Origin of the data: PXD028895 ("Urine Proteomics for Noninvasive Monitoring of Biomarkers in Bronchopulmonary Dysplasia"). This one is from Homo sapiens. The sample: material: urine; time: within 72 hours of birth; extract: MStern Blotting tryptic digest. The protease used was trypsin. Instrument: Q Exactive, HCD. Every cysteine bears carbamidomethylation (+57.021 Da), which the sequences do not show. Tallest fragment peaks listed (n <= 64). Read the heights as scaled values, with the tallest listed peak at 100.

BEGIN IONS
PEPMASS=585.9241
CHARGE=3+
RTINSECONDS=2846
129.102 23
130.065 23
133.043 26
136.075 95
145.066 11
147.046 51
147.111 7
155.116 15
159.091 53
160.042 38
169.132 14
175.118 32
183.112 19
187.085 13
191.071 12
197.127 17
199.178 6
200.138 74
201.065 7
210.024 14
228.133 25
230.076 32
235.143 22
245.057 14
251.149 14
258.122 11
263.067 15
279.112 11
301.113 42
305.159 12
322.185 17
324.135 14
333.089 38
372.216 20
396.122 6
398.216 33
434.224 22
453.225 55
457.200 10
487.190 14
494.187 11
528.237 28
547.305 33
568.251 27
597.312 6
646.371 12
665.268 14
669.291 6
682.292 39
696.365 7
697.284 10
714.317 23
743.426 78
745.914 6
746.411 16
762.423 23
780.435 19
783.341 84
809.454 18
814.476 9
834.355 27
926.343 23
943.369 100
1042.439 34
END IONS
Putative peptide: NINDAWVCTNDMFR (99%)
Formula: C74H110N22O24S2
Calculated mass: 1754.7505 Da
Precursor mass error: -0.0 ppm
Matched intensity: 49%
Backbone bonds with an ion: 11 of 13
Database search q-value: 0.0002
Organism: Homo sapiens
Marked peaks:
175.118: y1 +R
322.185: y2 +F
453.225: y3 +M
568.251: y4 +D
682.292: y5 +N
783.341: y6 +T
943.369: y7 +C
1042.439: y8 +V
228.133: b2 +NI
457.200: b4 +ND
528.237: b5 +A
714.317: b6 +W
305.159: y2-NH3
665.268: y5-NH3
926.343: y7-NH3
697.284: b6-NH3
200.138: a2
230.076: int ND
258.122: int AW
279.112: int MF
301.113: int NDA
487.190: int NDAW
133.043: imm. C(cam)
159.091: imm. W